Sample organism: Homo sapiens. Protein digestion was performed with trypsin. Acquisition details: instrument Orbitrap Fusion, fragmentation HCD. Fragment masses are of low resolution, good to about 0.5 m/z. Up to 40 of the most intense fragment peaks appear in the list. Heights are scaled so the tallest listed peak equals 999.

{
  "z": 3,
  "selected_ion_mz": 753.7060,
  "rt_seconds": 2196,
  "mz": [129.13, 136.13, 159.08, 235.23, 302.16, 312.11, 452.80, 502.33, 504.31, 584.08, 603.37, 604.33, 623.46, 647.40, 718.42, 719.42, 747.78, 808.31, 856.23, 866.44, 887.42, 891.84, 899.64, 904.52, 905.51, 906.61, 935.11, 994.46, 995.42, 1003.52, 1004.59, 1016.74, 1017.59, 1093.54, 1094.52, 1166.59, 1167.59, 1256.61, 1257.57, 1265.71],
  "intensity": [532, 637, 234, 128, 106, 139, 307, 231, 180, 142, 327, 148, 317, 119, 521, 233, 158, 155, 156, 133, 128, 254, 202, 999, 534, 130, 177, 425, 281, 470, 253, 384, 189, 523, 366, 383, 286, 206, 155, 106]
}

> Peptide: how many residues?
Residues: 20.

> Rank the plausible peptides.
KVYASSGDGEVYVWDVNSRK
Confidence: high, 99%

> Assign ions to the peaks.
504.31  y4
603.37  y5
302.16  y5++
718.42  y6
904.52  y7
452.80  y7++
1003.52  y8
502.33  y8++
1166.59  y9
584.08  y9++
1265.71  y10
856.23  y15++
899.64  y16++
935.11  y17++
1016.74  y18++
808.31  b8
994.46  b10
1093.54  b11
1256.61  b12
129.13  y1-H2O
887.42  y7-NH3
747.78  precursor-H2O+++
136.13  Imm-Y
159.08  Imm-W
604.33  y5 isotope
719.42  y6 isotope
905.51  y7 isotope
995.42  b10 isotope
1004.59  y8 isotope
1094.52  b11 isotope
1167.59  y9 isotope
1257.57  b12 isotope

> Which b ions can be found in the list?
b8, b10, b11 and b12.

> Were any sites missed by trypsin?
2, namely after K1 and R19.

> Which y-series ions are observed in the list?
y4, y5, y6, y7, y8, y9, y10, y15, y16, y17 and y18.